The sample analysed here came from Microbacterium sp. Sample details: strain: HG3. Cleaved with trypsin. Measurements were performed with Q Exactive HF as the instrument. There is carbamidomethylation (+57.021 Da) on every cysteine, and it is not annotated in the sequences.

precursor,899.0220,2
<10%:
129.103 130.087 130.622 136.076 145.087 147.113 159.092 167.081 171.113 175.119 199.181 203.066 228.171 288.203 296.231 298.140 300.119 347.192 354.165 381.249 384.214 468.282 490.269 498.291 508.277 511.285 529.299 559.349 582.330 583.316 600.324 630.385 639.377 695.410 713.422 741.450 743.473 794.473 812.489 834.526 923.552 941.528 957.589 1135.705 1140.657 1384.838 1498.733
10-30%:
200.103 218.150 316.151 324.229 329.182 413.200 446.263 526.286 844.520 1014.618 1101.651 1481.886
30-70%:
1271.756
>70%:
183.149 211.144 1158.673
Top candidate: SDIPLIGSGLTLALVEAK (confidence 0.99)
PTMs: none | Calculated monoisotopic mass: 1796.0295 Da | Matched intensity: 85%
Peak assignments: {"y1": 147.11, "y2": 218.15, "y3": 347.19, "y4": 446.26, "y5": 559.35, "y6": 630.39, "y7": 743.47, "y8": 844.52, "y9": 957.59, "y10": 1014.62, "y11": 1101.65, "y12": 1158.67, "y13": 1271.76, "y14": 1384.84, "y15": 1481.89, "y15 2+": 741.45, "b2": 203.07, "b3": 316.15, "b4": 413.20, "b5": 526.29, "b6": 639.38, "y1-H2O": 129.10, "y1-NH3": 130.09, "y3-H2O": 329.18, "y12-H2O": 1140.66, "b3-H2O": 298.14, "b5-H2O": 508.28, "a5": 498.29, "int. IG": 171.11, "int. IP-CO": 183.15, "int. IP": 211.14, "int. IPL": 324.23, "int. PLIG": 381.25, "int. PLIGS": 468.28}